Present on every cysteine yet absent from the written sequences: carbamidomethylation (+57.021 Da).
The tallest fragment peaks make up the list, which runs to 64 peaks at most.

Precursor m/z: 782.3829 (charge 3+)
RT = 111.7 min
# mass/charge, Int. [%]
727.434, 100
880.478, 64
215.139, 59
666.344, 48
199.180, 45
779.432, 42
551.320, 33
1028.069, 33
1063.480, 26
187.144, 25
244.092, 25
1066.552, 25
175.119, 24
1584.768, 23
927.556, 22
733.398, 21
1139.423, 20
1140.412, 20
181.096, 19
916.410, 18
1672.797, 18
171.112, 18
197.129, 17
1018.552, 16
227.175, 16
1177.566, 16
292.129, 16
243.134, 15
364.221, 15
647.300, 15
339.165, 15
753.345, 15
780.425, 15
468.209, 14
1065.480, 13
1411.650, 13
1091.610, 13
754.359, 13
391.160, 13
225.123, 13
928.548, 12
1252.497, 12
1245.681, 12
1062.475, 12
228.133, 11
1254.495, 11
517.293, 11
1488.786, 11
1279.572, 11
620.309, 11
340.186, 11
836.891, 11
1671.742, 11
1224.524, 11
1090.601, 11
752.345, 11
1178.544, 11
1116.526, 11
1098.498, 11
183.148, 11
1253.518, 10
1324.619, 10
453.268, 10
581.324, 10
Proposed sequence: EINEFKPEEYWTIDGSFLK [0.90]
Modified residues: none
Elemental formula: C110H157N23O34
Monoisotopic mass: 2344.1263 Da
Intensity explained: 33%
Bonds covered: 8 of 18
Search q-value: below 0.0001
Source protein: DNA topoisomerase 1 (topA, A0ABM5LW71)
Protein positions: 181-199
Organism: Bacillus atrophaeus
Order not fixed by the main ion series: E1-I2, N3-K6, P7-E9, G15-K19
Matched peaks:
215.139,a_2
225.123,b_2-H2O
243.134,b_2
292.129,internal-GSF
339.165,b_3-H2O
391.160,internal-NEF
468.209,b_4-H2O
551.320,y_5
666.344,y_6
779.432,y_7
880.478,y_8
1066.552,y_9
1098.498,b_9-H2O
1116.526,b_9
1279.572,b_10
1584.768,y_13

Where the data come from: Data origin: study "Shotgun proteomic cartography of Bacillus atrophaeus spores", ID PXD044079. The analysed material came from Bacillus atrophaeus ATCC 9372. The sample: strain: ATCC 9372; material: spores; extract: SDS-PAGE single band, trypsin digest. The digesting enzyme was trypsin. For these measurements the instrument was Q Exactive HF.